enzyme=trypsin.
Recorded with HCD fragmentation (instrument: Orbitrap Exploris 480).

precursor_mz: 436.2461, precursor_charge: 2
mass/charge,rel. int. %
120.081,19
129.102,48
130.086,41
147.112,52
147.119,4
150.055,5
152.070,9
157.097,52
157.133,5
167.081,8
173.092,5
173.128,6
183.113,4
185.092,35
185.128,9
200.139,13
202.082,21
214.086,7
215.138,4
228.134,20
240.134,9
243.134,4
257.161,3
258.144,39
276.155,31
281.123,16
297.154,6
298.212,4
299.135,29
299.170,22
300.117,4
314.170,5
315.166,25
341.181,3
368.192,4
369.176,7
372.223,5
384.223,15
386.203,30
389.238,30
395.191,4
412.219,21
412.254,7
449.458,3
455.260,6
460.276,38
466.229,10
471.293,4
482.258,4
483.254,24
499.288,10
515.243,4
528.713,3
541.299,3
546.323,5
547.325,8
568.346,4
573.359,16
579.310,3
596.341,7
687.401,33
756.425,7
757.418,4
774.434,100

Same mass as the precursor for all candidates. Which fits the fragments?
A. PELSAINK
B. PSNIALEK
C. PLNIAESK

It is B, PSNIALEK. Compare the matched b and y ions: 2 for A, 12 for B and 2 for C.

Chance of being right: 0.99
Peaks accounted for:
ion	m/z
y1-H2O	129.10
y1-NH3	130.09
y1	147.11
a2	157.10
internal IA-CO	157.13
b2-H2O	167.08
b2	185.09
internal IA	185.13
internal NI-CO	200.14
internal SN	202.08
internal LE-CO	215.14
internal NI	228.13
internal LE	243.13
y2-H2O	258.14
y2	276.16
b3-H2O	281.12
internal SNI-H2O	297.15
internal IAL	298.21
b3	299.14
internal NIA	299.17
internal ALE	314.17
internal SNI	315.17
a4	384.22
internal SNIA	386.20
y3	389.24
b4-NH3	395.19
b4	412.22
internal NIAL	412.25
a5	455.26
y4	460.28
b5-NH3	466.23
b5	483.25
a6	568.35
y5	573.36
b6-NH3	579.31
b6	596.34
y6	687.40
y7-H2O	756.43
y7	774.43